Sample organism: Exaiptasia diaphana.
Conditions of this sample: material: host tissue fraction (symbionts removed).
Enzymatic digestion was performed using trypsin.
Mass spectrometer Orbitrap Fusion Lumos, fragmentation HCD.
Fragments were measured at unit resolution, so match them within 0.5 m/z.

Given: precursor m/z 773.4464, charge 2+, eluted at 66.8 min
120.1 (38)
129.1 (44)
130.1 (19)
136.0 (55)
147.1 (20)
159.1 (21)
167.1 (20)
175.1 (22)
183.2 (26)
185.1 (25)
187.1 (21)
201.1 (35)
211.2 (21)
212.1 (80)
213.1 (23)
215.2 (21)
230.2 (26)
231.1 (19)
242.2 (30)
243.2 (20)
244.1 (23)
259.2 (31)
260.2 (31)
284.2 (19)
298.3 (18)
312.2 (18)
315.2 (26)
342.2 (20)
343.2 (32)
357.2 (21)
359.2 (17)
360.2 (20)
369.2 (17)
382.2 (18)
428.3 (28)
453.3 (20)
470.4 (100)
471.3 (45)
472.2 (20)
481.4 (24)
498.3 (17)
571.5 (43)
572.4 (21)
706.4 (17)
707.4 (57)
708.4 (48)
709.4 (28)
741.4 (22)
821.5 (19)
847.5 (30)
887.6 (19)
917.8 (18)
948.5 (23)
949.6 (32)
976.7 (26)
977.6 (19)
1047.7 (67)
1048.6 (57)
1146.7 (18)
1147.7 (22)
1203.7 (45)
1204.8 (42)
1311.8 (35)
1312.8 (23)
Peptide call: GTALGVAEYLTPILK, almost certain
Modifications: none
Theoretical neutral mass: 1544.8814 Da
Share of listed intensity explained: 46%
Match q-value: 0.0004
Protein match: Ubiquitin-like-conjugating enzyme ATG3 (A0A913XFN3)
Location: 12-26
Taxon: Exaiptasia diaphana
Precursor neutral mass: 1544.878 Da
Order not shown by the fragments: G1-T2, Y9-L10, P12-I13
Marked peaks: {"129.1": "y1-H2O", "136.0": "immonium Y", "147.1": "y1", "159.1": "b2", "212.1": "b3-H2O", "230.2": "b3", "242.2": "y2-H2O", "260.2": "y2", "343.2": "b4", "382.2": "b5-H2O", "453.3": "y4-NH3", "470.4": "y4", "481.4": "b6-H2O", "571.5": "y5", "572.4": "y5 M+1", "847.5": "y7", "976.7": "y8", "977.6": "y8 M+1", "1047.7": "y9", "1048.6": "y9 M+1", "1146.7": "y10", "1203.7": "y11", "1204.8": "y11 M+1"}